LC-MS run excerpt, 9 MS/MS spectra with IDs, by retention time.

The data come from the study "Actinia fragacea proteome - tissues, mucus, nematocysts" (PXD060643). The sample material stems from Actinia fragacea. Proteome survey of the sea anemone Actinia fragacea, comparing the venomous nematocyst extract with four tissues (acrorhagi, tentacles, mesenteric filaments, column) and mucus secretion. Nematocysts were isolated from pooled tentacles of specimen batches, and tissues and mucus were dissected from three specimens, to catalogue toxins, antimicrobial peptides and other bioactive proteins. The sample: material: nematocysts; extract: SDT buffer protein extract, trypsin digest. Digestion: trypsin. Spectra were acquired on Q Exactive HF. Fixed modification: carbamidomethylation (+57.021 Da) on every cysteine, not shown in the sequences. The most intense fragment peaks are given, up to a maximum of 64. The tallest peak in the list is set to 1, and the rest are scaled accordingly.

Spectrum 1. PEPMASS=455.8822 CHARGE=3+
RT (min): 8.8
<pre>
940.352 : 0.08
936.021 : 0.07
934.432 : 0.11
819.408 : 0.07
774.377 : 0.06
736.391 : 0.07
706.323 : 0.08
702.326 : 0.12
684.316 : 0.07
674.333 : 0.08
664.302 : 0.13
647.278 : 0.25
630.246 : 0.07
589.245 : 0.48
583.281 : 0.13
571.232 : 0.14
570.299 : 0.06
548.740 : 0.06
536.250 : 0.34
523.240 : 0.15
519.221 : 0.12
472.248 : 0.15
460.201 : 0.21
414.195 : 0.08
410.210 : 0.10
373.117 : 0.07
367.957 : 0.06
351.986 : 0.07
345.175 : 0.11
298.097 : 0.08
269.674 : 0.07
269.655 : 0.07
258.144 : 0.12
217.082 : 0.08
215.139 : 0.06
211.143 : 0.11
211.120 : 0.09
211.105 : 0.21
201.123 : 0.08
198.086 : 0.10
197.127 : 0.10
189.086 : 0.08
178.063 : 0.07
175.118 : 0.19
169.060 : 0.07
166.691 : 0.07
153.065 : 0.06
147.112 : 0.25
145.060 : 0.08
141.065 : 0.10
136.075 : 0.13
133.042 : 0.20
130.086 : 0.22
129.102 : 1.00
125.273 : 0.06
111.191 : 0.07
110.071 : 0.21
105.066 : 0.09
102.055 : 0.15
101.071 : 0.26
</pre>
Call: KTDDELQNM[+15.9949]QK (almost certain)
Bond coverage: 6 of 10; From protein: Uncharacterized protein LOC116287358 isoform X1 (LOC116287358, A0A6P8H366); Measured neutral mass: 1364.625 Da
Fragment annotation: Q immonium at 101.071 | E immonium at 102.055 | y1-H2O at 129.102 | y1-NH3 at 130.086 | y1 at 147.112 | y2-NH3 at 258.144 | b3 at 345.175 | b4 at 460.201 | y4-CH4SO at 472.248 | y4-NH3 at 519.221 | y4 at 536.250 | b5-H2O at 571.232 | b5 at 589.245 | y5-NH3 at 647.278 | y5 at 664.302 | a6 at 674.333 | b6-H2O at 684.316 | b6 at 702.326

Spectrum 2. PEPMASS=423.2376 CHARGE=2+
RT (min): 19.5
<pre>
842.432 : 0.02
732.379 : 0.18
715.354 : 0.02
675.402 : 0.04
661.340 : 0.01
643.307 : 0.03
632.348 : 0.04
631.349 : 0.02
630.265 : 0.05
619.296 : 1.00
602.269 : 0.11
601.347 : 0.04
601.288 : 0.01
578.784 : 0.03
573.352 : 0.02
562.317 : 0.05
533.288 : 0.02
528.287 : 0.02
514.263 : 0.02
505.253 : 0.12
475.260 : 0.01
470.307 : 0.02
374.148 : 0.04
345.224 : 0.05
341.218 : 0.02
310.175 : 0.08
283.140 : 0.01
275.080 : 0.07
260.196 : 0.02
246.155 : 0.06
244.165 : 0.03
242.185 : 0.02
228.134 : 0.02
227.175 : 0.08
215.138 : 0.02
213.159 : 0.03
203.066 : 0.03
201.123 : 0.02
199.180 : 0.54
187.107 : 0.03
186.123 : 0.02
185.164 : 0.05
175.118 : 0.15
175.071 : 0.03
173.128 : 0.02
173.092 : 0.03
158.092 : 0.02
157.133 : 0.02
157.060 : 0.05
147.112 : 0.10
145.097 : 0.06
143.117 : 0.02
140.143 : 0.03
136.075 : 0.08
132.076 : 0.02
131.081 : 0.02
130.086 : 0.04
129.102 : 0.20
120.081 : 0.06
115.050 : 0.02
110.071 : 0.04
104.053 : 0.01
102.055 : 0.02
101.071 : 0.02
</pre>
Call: LINCVAR (almost certain)
Bond coverage: 6 of 6; From protein: Alpha-1,4 glucan phosphorylase (LOC116296092, A0A6P8HU41); Measured neutral mass: 844.461 Da
Fragment annotation: y1-NH3 at 158.092 | y1 at 175.118 | a2 at 199.180 | b2 at 227.175 | internal IN at 228.134 | y2 at 246.155 | internal NC at 275.080 | b3 at 341.218 | y3 at 345.224 | internal NCV at 374.148 | y4 at 505.253 | y5-NH3 at 602.269 | y5 at 619.296 | y6-NH3 at 715.354 | y6 at 732.379

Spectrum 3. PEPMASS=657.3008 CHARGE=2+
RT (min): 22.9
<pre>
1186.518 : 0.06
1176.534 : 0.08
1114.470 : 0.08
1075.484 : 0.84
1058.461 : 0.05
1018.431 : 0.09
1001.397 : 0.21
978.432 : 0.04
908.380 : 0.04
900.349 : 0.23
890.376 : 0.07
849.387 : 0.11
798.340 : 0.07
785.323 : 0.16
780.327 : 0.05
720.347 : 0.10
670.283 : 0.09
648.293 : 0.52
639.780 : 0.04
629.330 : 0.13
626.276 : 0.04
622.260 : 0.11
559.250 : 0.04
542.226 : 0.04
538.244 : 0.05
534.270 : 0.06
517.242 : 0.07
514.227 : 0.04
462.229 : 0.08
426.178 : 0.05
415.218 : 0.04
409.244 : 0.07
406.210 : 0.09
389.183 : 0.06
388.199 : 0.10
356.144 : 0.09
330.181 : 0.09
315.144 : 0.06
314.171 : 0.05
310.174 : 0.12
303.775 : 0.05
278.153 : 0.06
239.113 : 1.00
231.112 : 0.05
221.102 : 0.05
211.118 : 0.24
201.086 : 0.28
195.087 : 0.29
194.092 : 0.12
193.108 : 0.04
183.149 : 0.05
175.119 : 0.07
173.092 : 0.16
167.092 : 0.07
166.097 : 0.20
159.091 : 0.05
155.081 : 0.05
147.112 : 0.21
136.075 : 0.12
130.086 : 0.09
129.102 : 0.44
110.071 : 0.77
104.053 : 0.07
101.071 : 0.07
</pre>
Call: HTPEEWQQMK (almost certain)
Bond coverage: 9 of 9; From protein: Hematopoietic prostaglandin D synthase-like (LOC116306876, A0A6P8J6B4); Measured neutral mass: 1312.587 Da
Fragment annotation: Q immonium at 101.071 | M immonium at 104.053 | H immonium at 110.071 | y1-H2O at 129.102 | y1-NH3 at 130.086 | y1 at 147.112 | W immonium at 159.091 | a2 at 211.118 | b2-H2O at 221.102 | b2 at 239.113 | y2 at 278.153 | internal WQ at 315.144 | internal PEE at 356.144 | y3-H2O at 388.199 | y3-NH3 at 389.183 | y3 at 406.210 | y4-NH3 at 517.242 | y4 at 534.270 | y8^2 at 538.244 | internal PEEW at 542.226 | precursor-H2O^2 at 648.293 | internal PEEWQ at 670.283 | y5 at 720.347 | b6 at 780.327 | internal PEEWQQ at 798.340 | y6 at 849.387 | b7-H2O at 890.376 | b7 at 908.380 | y7 at 978.432 | b8-H2O at 1018.431 | y8-NH3 at 1058.461 | y8 at 1075.484 | y9 at 1176.534

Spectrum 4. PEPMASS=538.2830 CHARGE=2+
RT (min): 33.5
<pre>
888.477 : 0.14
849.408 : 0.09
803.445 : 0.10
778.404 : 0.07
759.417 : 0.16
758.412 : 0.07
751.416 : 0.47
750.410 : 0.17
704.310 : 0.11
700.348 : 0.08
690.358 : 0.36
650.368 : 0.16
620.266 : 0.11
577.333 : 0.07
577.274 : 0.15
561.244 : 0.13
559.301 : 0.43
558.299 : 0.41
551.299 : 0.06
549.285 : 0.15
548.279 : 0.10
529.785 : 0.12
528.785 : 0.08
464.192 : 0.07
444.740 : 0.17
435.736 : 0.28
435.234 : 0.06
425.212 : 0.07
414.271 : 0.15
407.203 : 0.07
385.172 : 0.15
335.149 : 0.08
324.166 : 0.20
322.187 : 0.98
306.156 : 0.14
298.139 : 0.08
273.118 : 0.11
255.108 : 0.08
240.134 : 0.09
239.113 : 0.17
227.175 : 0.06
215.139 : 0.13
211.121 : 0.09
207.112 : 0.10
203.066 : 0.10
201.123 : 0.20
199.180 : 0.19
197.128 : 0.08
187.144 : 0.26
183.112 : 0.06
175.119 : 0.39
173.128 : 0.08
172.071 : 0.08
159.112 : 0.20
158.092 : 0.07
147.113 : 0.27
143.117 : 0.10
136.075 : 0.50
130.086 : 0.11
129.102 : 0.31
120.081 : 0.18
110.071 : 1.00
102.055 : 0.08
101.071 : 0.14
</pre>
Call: GNTIILECR (highly likely)
Bond coverage: 7 of 8; From protein: Titin-like isoform X3 (LOC116288075, A0A6P8HDK5); Measured neutral mass: 1074.551 Da
Fragment annotation: E immonium at 102.055 | y1-NH3 at 158.092 | b2 at 172.071 | y1 at 175.119 | b3-H2O at 255.108 | b3 at 273.118 | y2 at 335.149 | y3 at 464.192 | y4 at 577.274 | y5 at 690.358 | y6 at 803.445

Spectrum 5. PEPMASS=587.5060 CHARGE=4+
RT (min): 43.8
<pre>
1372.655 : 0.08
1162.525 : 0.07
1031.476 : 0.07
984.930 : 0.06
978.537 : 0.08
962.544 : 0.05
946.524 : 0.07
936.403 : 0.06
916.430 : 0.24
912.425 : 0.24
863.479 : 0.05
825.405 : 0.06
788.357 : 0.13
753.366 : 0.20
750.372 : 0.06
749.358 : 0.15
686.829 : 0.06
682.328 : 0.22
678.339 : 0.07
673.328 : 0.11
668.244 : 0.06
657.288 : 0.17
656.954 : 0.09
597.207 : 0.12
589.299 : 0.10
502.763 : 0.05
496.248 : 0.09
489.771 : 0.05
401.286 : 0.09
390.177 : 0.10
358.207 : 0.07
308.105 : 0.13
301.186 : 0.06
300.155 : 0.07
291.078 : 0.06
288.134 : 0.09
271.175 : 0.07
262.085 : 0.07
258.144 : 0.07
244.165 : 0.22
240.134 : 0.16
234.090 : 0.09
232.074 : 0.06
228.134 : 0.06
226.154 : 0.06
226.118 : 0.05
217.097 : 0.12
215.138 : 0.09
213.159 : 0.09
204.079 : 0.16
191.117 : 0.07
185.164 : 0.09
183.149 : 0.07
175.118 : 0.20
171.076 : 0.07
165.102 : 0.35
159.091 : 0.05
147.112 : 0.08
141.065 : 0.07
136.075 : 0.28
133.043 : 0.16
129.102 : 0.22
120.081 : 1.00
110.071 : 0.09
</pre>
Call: FCAPSDHCPIMDKDWENPK (almost certain)
Bond coverage: 11 of 18; From protein: phosphoenolpyruvate carboxykinase (GTP) (LOC116303070, A0A6P8IMW7); Measured neutral mass: 2345.995 Da
Fragment annotation: H immonium at 110.071 | F immonium at 120.081 | y1-H2O at 129.102 | C(cam) immonium at 133.043 | y1 at 147.112 | W immonium at 159.091 | y2-H2O at 226.154 | y2 at 244.165 | b2 at 308.105 | y3 at 358.207 | internal PSDHC at 597.207 | y16^3 at 656.954 | y16^3 M+1 at 657.288 | y5 at 673.328 | y11^2 at 686.829 | y6 at 788.357 | y15^2 at 936.403 | y16^2 at 984.930 | y8 at 1031.476 | y9 at 1162.525 | y11 at 1372.655

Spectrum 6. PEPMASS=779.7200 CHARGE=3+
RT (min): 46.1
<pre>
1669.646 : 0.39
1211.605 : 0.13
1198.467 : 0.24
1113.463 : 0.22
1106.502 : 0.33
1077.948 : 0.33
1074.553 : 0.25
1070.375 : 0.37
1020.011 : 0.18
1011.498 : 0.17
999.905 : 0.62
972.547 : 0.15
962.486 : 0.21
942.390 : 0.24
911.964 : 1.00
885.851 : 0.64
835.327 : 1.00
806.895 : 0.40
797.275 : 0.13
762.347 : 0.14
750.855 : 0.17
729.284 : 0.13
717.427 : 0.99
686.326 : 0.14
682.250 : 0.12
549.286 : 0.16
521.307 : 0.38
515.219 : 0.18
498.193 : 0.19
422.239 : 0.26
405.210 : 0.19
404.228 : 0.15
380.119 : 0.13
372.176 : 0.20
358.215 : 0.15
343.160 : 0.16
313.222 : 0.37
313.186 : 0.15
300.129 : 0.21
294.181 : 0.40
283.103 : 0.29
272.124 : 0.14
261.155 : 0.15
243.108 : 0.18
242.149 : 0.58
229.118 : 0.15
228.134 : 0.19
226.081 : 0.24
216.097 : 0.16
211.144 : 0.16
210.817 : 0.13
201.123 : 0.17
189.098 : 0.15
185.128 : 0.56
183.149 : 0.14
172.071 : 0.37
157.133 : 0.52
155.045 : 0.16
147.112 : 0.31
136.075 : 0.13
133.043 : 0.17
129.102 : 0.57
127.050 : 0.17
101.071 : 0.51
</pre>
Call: GNQNTPILQCHGNADPVVQFK (almost certain)
Bond coverage: 13 of 20; From protein: palmitoyl-protein hydrolase (LOC116296198, A0A6P8HUF7); Measured neutral mass: 2336.138 Da
Fragment annotation: Q immonium at 101.071 | y1-H2O at 129.102 | C(cam) immonium at 133.043 | y1 at 147.112 | b2-NH3 at 155.045 | b2 at 172.071 | internal GNA at 243.108 | y4^2 at 261.155 | b3-NH3 at 283.103 | y2 at 294.181 | b3 at 300.129 | y3-H2O at 404.228 | y3-NH3 at 405.210 | y3 at 422.239 | b5-NH3 at 498.193 | b5 at 515.219 | y4 at 521.307 | y12^2 at 686.326 | y6 at 717.427 | y14^2 at 806.895 | y16^2 at 911.964 | y17^2 at 962.486 | y10 at 1074.553 | y11 at 1211.605

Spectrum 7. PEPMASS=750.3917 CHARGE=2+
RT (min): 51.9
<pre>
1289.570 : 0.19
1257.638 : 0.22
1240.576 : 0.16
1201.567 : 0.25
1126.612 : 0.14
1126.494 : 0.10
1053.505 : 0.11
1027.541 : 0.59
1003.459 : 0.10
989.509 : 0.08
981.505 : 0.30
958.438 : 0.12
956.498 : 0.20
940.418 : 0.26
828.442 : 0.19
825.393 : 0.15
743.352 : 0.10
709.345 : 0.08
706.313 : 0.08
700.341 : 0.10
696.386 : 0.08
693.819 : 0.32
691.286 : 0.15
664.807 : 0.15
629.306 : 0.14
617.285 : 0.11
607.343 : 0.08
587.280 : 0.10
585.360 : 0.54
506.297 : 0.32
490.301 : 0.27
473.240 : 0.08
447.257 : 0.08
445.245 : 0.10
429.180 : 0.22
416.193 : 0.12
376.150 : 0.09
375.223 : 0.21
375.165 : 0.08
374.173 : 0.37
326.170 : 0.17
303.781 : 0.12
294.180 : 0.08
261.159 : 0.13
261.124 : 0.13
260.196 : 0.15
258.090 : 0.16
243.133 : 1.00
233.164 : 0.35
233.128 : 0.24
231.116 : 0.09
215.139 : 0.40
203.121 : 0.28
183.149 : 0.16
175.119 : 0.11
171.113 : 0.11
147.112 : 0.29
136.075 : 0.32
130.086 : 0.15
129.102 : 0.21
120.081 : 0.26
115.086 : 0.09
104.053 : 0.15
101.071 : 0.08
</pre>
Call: LEMVAQDQPIDLK (almost certain)
Bond coverage: 9 of 12; From protein: HECT-type E3 ubiquitin transferase (LOC116289590, A0A6P8HIJ1); Measured neutral mass: 1498.769 Da
Fragment annotation: Q immonium at 101.071 | M immonium at 104.053 | y1-H2O at 129.102 | y1-NH3 at 130.086 | y1 at 147.112 | a2 at 215.139 | b2 at 243.133 | y2 at 260.196 | internal PID at 326.170 | b3 at 374.173 | y3 at 375.223 | a4 at 445.245 | b4 at 473.240 | y5 at 585.360 | y6-NH3 at 696.386 | y7 at 828.442 | y8 at 956.498 | y9 at 1027.541 | y10 at 1126.612 | b11 at 1240.576 | y11 at 1257.638

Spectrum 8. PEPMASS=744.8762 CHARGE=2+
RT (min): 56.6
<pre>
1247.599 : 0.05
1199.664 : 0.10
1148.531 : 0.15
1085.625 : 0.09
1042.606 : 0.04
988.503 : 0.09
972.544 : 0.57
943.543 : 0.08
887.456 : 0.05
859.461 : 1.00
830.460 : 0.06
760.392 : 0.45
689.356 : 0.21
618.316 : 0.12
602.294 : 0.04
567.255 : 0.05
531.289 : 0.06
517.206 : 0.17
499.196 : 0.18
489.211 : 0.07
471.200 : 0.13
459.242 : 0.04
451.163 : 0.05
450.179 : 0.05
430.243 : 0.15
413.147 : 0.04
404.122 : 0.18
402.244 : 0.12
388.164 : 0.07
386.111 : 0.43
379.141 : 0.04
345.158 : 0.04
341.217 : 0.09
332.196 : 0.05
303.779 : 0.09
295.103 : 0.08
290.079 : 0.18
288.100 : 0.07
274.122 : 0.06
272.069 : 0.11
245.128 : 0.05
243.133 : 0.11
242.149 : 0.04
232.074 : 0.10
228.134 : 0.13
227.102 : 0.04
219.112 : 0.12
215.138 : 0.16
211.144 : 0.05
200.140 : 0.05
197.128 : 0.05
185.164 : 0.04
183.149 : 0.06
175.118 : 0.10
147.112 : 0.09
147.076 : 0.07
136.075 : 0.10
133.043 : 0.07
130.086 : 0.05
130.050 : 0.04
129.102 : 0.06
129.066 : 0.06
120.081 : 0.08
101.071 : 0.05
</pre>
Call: ECNLIVAATDNIR (almost certain)
Bond coverage: 9 of 12; From protein: Uncharacterized protein LOC116301202 (LOC116301202, A0A6P8IGY1); Measured neutral mass: 1487.738 Da
Fragment annotation: C(cam) immonium at 133.043 | y1 at 175.118 | internal NL-CO at 200.140 | internal NL at 228.134 | internal VAA at 242.149 | b2-H2O at 272.069 | b2 at 290.079 | internal NLI at 341.217 | b3-H2O at 386.111 | internal CNL at 388.164 | y3 at 402.244 | b3 at 404.122 | a4 at 489.211 | b4-H2O at 499.196 | b4 at 517.206 | y5 at 618.316 | y6 at 689.356 | y7 at 760.392 | y8 at 859.461 | y9 at 972.544 | y10 at 1085.625 | y11 at 1199.664

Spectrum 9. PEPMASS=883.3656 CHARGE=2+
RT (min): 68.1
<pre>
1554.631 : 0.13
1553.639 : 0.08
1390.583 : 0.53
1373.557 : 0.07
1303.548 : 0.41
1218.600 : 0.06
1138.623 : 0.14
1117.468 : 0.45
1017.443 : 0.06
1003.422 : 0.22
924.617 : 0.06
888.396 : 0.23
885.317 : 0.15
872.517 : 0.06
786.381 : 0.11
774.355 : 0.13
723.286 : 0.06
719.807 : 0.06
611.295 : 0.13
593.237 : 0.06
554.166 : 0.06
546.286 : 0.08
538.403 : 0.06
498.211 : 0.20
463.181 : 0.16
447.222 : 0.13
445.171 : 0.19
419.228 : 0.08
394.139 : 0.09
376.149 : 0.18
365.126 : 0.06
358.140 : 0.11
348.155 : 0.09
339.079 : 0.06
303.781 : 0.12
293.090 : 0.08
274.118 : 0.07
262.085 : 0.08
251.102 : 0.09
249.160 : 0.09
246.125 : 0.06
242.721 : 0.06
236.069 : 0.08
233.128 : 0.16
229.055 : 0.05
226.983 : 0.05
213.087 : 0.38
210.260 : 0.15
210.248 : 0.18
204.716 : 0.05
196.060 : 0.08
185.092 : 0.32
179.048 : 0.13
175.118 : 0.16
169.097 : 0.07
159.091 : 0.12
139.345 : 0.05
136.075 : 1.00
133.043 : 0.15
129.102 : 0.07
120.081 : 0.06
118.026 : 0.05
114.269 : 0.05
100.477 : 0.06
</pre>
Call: DPYSWNDNYLCYR (almost certain)
Bond coverage: 10 of 12; From protein: Metalloendopeptidase (LOC116308604, A0A6P8JEU5); Measured neutral mass: 1764.717 Da
Fragment annotation: C(cam) immonium at 133.043 | Y immonium at 136.075 | W immonium at 159.091 | y1 at 175.118 | a2 at 185.092 | b2 at 213.087 | internal YS at 251.102 | internal SW at 274.118 | a3 at 348.155 | b3-H2O at 358.140 | b3 at 376.149 | b4-H2O at 445.171 | b4 at 463.181 | y3 at 498.211 | y4 at 611.295 | y5 at 774.355 | y6 at 888.396 | y7 at 1003.422 | y8 at 1117.468 | y9 at 1303.548 | y10-NH3 at 1373.557 | y10 at 1390.583 | y11 at 1553.639 | y11 M+1 at 1554.631